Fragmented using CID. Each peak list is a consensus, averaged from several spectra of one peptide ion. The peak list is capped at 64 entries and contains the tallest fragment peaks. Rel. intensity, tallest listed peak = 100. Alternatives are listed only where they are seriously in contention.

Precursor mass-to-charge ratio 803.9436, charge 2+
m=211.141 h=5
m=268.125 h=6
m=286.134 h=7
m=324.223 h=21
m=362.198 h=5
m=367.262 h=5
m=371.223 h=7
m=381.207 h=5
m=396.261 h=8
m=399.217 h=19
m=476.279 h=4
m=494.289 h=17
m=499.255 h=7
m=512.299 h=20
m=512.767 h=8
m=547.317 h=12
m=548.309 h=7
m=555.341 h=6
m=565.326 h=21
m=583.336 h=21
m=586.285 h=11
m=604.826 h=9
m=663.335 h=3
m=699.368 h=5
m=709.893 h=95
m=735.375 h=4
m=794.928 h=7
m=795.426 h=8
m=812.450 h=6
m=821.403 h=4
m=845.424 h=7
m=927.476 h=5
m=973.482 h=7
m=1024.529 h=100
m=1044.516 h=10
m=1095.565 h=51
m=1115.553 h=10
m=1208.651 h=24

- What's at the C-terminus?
  Lysine, symbol K.

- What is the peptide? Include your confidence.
  STPILAPDLLSHASGK
P(correct): 99%
Lower-ranked matches: none

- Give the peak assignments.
  1024.529,y(10)
709.893,y(14) 2+
1095.565,y(11)
1208.651,y(12)
324.223,int. PIL
565.326,b(6)-H2O
583.336,b(6)
512.299,b(5)
399.217,b(4)
494.289,b(5)-H2O
586.285,y(6)
604.826,y(12) 2+
795.426,p-H2O 2+ isotope
512.767,y(10) 2+
499.255,y(5)
794.928,p-H2O 2+
371.223,a(4)
286.134,b(3)
812.450,y(8)
555.341,a(6)
268.125,b(3)-H2O
699.368,y(7)
381.207,b(4)-H2O
927.476,y(9)
211.141,int. PI
362.198,y(4)
663.335,int. PDLLSH

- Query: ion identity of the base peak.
  m/z 1024.529 is assigned as y(10), that is, the last 10 residues (PDLLSHASGK), charge 1+.

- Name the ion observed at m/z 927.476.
  m/z 927.476 is due to y(9), that is, the last 9 residues (DLLSHASGK), charge 1+.

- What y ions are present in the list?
  y4, y5, y6, y7, y8, y9, y10, y11, y12 and y14.

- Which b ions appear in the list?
  b3, b4, b5 and b6.